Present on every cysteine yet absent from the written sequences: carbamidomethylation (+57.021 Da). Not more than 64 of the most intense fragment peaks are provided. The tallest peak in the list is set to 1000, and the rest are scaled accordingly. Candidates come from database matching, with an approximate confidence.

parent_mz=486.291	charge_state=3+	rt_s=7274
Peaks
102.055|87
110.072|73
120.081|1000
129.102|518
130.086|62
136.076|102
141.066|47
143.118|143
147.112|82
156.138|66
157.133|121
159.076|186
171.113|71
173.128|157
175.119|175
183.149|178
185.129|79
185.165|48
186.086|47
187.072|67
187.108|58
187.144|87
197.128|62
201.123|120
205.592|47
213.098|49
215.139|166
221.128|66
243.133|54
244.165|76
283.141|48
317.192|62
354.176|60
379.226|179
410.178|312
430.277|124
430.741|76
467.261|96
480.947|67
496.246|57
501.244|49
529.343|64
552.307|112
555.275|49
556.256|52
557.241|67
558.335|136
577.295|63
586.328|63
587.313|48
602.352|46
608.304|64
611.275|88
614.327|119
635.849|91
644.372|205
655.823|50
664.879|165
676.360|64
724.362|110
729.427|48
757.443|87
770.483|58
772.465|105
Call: KSLNEIKDVLAAR
Certainty: very likely
Not ruled out: none
Theoretical neutral mass: 1455.8409 Da; Bonds covered: 7 of 12; Neutral mass: 1455.851 Da; Order not fixed by the main ion series: S2-I6
Fragment assignments: {"102.055": "imm E", "175.119": "y1", "317.192": "y3", "430.277": "y4", "529.343": "y5", "555.275": "b5-NH3", "644.372": "y6", "664.879": "y12 2+", "772.465": "y7"}

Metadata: The sample: organism: Synechococcus; treatment: cyanophage infection. Digest: trypsin. Instrument = Q Exactive; fragmentation = HCD.